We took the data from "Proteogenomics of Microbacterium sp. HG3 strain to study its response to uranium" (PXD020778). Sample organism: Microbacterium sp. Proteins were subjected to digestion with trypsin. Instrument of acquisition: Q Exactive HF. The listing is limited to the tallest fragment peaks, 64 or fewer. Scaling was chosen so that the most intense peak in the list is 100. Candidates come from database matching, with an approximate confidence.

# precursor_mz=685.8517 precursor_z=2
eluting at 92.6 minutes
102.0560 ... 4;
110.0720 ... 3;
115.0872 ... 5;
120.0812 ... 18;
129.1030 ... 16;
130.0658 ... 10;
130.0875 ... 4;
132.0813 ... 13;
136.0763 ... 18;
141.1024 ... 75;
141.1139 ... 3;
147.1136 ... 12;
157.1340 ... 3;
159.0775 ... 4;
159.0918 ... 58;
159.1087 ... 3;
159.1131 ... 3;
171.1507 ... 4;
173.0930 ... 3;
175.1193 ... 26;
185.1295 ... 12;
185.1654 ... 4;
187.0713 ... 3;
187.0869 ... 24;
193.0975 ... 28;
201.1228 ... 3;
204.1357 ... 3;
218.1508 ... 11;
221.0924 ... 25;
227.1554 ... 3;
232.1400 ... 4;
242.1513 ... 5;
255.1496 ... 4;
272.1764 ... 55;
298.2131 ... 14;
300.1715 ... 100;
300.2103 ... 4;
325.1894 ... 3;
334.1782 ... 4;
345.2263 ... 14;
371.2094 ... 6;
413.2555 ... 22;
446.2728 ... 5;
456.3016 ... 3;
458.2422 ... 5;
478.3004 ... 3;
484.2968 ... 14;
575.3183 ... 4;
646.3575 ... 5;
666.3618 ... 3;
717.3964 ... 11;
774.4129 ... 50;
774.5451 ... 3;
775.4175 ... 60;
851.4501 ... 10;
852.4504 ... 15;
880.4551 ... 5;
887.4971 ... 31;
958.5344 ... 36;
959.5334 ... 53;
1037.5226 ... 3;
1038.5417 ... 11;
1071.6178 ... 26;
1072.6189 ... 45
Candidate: GYLWNAGMFIAK
Conf.: 99%
Also possible: none
Theoretical neutral mass: 1369.6853 Da
Precursor mass error: +2.6 ppm
Share of listed intensity explained: 21%
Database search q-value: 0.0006
Assignments: imm. W (159.0918); a(2) (193.0975); b(2) (221.0924); imm. Y (136.0763); imm. F (120.0812); y(1)-H2O (129.1030); y(1) (147.1136); y(2) (218.1508); y(8) (851.4501); b(3) (334.1782); y(1)-NH3 (130.0875); y(6) (666.3618); y(2)-NH3 (201.1228); y(9) (1037.5226); y(4) (478.3004)